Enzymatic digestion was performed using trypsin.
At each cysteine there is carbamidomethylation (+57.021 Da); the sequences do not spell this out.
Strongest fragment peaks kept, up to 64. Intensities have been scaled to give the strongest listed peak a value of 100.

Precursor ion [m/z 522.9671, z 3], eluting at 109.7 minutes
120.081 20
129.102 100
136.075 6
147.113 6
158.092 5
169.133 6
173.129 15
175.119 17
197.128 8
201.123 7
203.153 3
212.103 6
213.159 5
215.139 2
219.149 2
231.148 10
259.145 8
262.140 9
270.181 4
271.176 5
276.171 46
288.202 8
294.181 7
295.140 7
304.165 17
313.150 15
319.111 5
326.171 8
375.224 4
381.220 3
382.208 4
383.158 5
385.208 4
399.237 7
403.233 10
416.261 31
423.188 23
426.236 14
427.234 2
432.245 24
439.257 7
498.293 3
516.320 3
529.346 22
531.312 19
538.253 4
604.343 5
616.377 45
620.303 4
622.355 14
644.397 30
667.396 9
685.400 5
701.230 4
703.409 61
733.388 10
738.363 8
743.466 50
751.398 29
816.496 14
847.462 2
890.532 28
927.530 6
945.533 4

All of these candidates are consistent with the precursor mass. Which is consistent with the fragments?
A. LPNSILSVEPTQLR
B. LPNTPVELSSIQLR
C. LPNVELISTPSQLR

B, that is, LPNTPVELSSIQLR.

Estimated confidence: 99%
Identified fragments:
m/z 175.119: y1+
m/z 288.202: y2+
m/z 416.261: y3+
m/z 529.346: y4+
m/z 616.377: y5+
m/z 703.409: y6+
m/z 816.496: y7+
m/z 945.533: y8+
m/z 426.236: b4+
m/z 622.355: b6+
m/z 751.398: b7+
m/z 158.092: y1-NH3+
m/z 271.176: y2-NH3+
m/z 399.237: y3-NH3+
m/z 685.400: y6-H2O+
m/z 927.530: y8-H2O+
m/z 604.343: b6-H2O+
m/z 733.388: b7-H2O+
m/z 847.462: b8-NH3+
m/z 295.140: internal-PNT-H2O
m/z 313.150: internal-PNT
m/z 326.171: internal-PVE
m/z 439.257: internal-PVEL